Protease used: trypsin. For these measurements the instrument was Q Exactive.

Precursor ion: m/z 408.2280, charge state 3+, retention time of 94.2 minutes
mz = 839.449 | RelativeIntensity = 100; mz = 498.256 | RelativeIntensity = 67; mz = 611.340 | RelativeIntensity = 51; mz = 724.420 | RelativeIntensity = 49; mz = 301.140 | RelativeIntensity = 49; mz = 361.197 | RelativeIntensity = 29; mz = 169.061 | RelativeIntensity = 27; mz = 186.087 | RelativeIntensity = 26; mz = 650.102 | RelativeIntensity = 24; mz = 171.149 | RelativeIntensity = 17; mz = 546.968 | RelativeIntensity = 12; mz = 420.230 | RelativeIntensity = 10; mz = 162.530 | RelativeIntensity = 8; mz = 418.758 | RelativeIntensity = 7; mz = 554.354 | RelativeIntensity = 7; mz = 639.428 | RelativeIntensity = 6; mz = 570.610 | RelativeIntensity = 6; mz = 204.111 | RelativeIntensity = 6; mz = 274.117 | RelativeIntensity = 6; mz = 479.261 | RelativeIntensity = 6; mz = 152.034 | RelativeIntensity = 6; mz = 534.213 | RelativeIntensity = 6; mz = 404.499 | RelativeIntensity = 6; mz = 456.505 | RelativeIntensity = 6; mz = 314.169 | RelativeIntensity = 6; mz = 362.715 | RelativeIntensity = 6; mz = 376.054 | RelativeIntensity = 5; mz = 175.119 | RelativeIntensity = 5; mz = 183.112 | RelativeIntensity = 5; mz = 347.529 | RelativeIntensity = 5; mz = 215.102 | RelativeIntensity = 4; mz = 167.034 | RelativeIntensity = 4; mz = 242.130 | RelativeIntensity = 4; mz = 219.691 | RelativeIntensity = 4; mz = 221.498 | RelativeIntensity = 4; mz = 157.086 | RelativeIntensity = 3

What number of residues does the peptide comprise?
It has 10 residues.

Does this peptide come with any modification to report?
No, none.

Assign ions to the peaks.
175.12 y1 +R, 361.20 y2 +W, 498.26 y3 +H, 611.34 y4 +L, 724.42 y5 +L, 362.72 y5++, 839.45 y6 +D, 420.23 y6++, 186.09 b2 +GQ, 169.06 b2-NH3, 215.10 int(VD), 314.17 int(VVD), 479.26 int(DLLH)

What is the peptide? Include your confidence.
GQVVDLLHWR - high

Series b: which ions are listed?
b2.

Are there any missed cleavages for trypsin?
None.

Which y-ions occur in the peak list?
y1, y2, y3, y4, y5 and y6.

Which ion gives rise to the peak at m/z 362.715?
m/z 362.715 = y5++; the last 5 residues (LLHWR), charge 2+.